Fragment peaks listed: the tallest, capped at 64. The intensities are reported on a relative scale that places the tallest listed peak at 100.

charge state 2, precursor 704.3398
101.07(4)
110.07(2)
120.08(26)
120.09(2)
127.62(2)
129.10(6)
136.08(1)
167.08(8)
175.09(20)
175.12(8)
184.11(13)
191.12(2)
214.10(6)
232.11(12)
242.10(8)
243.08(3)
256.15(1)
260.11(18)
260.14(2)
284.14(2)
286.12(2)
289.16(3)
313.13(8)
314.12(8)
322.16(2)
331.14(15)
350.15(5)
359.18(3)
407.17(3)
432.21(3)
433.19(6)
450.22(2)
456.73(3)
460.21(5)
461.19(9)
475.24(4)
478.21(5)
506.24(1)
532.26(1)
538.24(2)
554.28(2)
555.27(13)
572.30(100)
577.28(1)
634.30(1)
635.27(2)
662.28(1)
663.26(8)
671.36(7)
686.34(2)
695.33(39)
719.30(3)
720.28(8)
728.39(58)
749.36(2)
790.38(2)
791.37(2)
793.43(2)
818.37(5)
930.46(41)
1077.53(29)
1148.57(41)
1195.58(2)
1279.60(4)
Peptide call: QMAYWGVPWNR (confidence 99%)
PTMs: none
Molecular formula: C66H90N18O15S
Calculated mass: 1406.6554 Da
Cleavages seen: 9 of 10
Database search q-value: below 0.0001
Annotated peaks:
101.07(4) a1
110.07(2) none
120.08(26) none
120.09(2) none
127.62(2) none
129.10(6) none
136.08(1) imm. Y
167.08(8) none
175.09(20) none
175.12(8) y1
184.11(13) none
191.12(2) none
214.10(6) none
232.11(12) a2
242.10(8) b2-H2O
243.08(3) b2-NH3
256.15(1) int. PW-CO
260.11(18) b2
260.14(2) none
284.14(2) int. PW
286.12(2) none
289.16(3) y2
313.13(8) b3-H2O
314.12(8) b3-NH3
322.16(2) none
331.14(15) b3
350.15(5) none
359.18(3) none
407.17(3) int. YWG
432.21(3) none
433.19(6) none
450.22(2) none
456.73(3) none
460.21(5) none
461.19(9) none
475.24(4) y3
478.21(5) int. AYWG
506.24(1) int. YWGV
532.26(1) none
538.24(2) none
554.28(2) y4-H2O
555.27(13) y4-NH3
572.30(100) y4
577.28(1) none
634.30(1) none
635.27(2) none
662.28(1) b5-H2O
663.26(8) b5-NH3
671.36(7) y5
686.34(2) none
695.33(39) precursor-H2O^2
719.30(3) b6-H2O
720.28(8) b6-NH3
728.39(58) y6
749.36(2) none
790.38(2) none
791.37(2) none
793.43(2) none
818.37(5) b7-H2O
930.46(41) none
1077.53(29) y8
1148.57(41) y9
1195.58(2) none
1279.60(4) y10

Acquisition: Conditions of this sample: material: cells; genotype: wild type; treatment: electron donor: methanol; dose: 20 mM; medium: sulfate basal medium with cobalt and vitamin B12; time: mid-exponential phase. The protease used was trypsin. Recorded with HCD fragmentation (instrument: Orbitrap Exploris 480).